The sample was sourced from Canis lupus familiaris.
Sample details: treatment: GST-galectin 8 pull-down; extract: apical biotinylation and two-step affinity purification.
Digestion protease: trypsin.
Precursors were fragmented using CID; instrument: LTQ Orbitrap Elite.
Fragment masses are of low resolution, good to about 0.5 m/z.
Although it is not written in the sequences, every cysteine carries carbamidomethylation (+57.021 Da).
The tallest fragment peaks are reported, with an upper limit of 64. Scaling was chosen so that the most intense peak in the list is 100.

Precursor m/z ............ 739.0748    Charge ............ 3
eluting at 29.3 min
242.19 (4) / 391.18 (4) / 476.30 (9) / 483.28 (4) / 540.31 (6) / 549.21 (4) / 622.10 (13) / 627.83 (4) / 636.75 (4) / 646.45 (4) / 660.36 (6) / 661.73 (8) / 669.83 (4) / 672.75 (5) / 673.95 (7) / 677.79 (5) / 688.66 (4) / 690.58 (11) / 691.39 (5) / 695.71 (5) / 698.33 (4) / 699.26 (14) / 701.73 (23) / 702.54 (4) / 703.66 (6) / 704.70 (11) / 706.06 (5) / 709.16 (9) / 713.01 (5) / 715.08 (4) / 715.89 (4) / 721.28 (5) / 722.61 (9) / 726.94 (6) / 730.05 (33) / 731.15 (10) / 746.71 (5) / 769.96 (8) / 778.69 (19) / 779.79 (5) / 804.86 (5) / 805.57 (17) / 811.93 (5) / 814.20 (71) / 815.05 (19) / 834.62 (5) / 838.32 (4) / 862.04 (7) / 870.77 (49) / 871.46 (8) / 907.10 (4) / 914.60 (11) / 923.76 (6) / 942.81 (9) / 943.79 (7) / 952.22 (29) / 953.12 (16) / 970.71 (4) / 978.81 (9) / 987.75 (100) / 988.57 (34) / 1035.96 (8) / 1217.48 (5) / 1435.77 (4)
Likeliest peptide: LKAYLASPEHVNRPVHGAQK
Confidence in the match: 90%
Formula: C99H159N31O27 | Theoretical neutral mass: 2214.2022 Da | Precursor error: +0.2 ppm | Backbone bonds with an ion: 10 of 19 | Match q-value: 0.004 | Observed mass: 2214.203 Da
Peak labels: 242.19 = b2, 476.30 = b4, 540.31 = y5, 622.10 = y11^2+, 660.36 = b6, 690.58 = b19^3+, 701.73 = y19^3+, 778.69 = y14^2+, 814.20 = y15^2+, 870.77 = y16^2+, 907.10 = b16^2+, 952.22 = y17^2+, 978.81 = y18-18^2+, 987.75 = y18^2+